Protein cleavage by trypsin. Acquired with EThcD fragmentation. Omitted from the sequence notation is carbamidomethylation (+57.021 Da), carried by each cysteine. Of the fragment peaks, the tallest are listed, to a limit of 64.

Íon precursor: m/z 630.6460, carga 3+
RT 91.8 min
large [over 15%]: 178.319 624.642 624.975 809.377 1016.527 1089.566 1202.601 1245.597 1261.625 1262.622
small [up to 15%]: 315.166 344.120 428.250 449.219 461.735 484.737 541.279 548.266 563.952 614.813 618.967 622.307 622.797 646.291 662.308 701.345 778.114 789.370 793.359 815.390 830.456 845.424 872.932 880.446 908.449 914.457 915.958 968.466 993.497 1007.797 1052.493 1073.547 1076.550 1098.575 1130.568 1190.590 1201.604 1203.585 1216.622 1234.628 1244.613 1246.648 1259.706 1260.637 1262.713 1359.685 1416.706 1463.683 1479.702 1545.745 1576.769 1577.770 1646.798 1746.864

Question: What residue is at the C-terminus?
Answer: K = lysine.

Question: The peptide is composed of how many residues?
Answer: It contains 18 residues.

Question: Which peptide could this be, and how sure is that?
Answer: EAPLDASNVAIFNGETNK (very strong)

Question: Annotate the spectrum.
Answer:
- c3, 315.166
- c4, 428.250
- y8++, 461.735
- y5, 548.266
- y16+++, 563.952
- parent-H2O+++, 624.642
- parent-NH3+++, 624.975
- z6, 646.291
- y6, 662.308
- c7, 701.345
- z7, 793.359
- y7, 809.377
- c8, 815.390
- y16++, 845.424
- z17++, 872.932
- c9, 914.457
- b10, 968.466
- y9, 993.497
- z10, 1076.550
- c11, 1098.575
- z11, 1190.590
- c13, 1359.685
- c14, 1416.706
- z14, 1463.683
- y14, 1479.702
- c15, 1545.745
- z15, 1576.769
- z15+H, 1577.770
- c16, 1646.798